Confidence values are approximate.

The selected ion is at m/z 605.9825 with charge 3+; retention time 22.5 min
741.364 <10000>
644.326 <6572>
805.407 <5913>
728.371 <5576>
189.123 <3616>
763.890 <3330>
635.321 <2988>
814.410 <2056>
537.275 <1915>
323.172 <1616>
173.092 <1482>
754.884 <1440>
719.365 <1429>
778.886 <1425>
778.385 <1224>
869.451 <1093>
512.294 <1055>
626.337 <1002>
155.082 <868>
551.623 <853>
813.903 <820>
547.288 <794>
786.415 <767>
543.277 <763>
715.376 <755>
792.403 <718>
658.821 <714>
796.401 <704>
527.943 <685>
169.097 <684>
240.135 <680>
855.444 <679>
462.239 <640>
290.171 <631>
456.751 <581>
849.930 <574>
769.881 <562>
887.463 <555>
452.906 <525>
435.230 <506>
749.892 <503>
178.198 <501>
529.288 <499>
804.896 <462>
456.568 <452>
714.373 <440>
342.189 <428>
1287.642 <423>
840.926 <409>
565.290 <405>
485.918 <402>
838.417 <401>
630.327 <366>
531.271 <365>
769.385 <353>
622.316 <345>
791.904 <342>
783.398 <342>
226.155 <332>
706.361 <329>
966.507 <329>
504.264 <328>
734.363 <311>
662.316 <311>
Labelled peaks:
- 189.123: y2 +AV
- 290.171: y3 +T
- 342.189: b3 +GQR
- 512.294: b5 +AV
- 626.337: b6 +N
- 741.364: b7 +D
- 838.417: b8 +P
- 966.507: b9 +K
- 565.290: b10++ +Y
- 1287.642: b12 +GT
- 644.326: b12++
- 728.371: b14++ +PA
- 763.890: b15++ +A
- 814.410: b16++ +T
- 849.930: b17++ +A
- 635.321: b12-H2O++
- 719.365: b14-H2O++
- 754.884: b15-H2O++
- 805.407: b16-H2O++
- 840.926: b17-H2O++
- 155.082: int AT-H2O
- 169.097: int PA
- 173.092: int AT
- 226.155: int PK
- 240.135: int PAA
- 547.288: int PKYGT
Best match: GQRAVNDPKYGTPAATAV
Match confidence: confident
Monoisotopic mass: 1814.9275 Da
Precursor mass error: -1.0 ppm
Cleavages seen: 12 of 17
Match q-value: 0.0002
From protein: Uncharacterized protein (LOC112281375, A9SPV7)
Position in protein: 157-174
Observed mass: 1814.926 Da

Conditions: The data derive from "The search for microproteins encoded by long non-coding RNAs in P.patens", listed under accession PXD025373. The specimen is from Physcomitrium patens. Endogenous peptide extraction as described previously; LC-MS/MS on a Q Exactive HF. Experimental condition: material: gametophore; extract: endogenous peptides. There was no protease digestion in this experiment. Instrument used: Q Exactive HF. Fragmentation used: HCD.